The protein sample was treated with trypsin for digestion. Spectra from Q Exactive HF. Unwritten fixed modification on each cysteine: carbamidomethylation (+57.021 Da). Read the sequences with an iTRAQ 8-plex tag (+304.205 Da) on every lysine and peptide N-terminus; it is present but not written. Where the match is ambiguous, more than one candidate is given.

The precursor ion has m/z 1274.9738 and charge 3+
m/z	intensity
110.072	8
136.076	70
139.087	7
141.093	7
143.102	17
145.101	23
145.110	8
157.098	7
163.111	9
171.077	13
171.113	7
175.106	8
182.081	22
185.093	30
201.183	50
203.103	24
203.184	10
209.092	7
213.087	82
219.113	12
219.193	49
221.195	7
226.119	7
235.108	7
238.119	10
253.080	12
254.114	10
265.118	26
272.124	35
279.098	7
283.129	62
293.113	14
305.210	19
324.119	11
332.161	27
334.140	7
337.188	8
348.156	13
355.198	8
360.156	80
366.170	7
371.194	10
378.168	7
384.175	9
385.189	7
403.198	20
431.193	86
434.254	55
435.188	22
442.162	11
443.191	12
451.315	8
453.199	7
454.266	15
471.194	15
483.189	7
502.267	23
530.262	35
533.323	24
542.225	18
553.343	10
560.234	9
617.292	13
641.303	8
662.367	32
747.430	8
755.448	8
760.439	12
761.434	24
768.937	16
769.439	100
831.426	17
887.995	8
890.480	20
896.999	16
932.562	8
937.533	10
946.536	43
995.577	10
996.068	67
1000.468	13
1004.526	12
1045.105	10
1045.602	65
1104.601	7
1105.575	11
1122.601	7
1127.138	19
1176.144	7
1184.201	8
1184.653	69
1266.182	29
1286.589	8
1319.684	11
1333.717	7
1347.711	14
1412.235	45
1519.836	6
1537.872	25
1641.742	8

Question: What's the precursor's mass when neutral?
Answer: The value is 3821.900 Da, the product of (m/z − 1.00728) and 3.

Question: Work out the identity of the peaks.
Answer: {"y1 +Y": 182.081, "y2 +T": 283.129, "y3 +T": 384.175, "y9": 1000.468, "b1 +E": 434.254, "b2 +V": 533.323, "b3 +E": 662.367, "b4 +V": 761.434, "b5 +E": 890.480, "b6 +N": 1004.526, "b7 +T": 1105.575, "b8 +K": 1537.872, "b8 2+": 769.439, "b11 2+ +PGT": 896.999, "b12 2+ +V": 946.536, "b13 2+ +V": 996.068, "b14 2+ +V": 1045.602, "b15 2+ +Y": 1127.138, "b16 2+ +D": 1184.653, "b17 2+ +Y": 1266.182, "b18 2+ +Y": 1347.711, "b19 2+ +E": 1412.235, "y2-H2O": 265.118, "y3-H2O": 366.170, "y4-H2O": 453.199, "b8-H2O 2+": 760.439, "b11-H2O 2+": 887.995, "b12-H2O 2+": 937.533, "b16-NH3 2+": 1176.144, "AV internal": 171.113, "PD-CO internal": 185.093, "TT internal": 203.103, "PD internal": 213.087, "FA internal": 219.113, "YD internal": 279.098, "YE internal": 293.113, "DFA internal": 334.140, "PGTV internal": 355.198, "PDF internal": 360.156, "VYD internal": 378.168, "PDFA internal": 431.193, "YDY internal": 442.162, "PGTVV internal": 454.266, "PDFAV internal": 530.262, "PDFAVS internal": 617.292, "imm. Y": 136.076}

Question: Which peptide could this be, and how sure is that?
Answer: EVEVENTKPGTVVVYDYYEPDFAVSTTY
Match confidence: very high

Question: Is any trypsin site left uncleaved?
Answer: No site was missed.

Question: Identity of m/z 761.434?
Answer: m/z 761.434 corresponds to b4, i.e. the first 4 residues (EVEV), charge 1+.

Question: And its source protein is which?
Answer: TEP1-F (A0T1M0), residues 1459 to 1486; the same sequence is also encoded elsewhere (other genes: 2).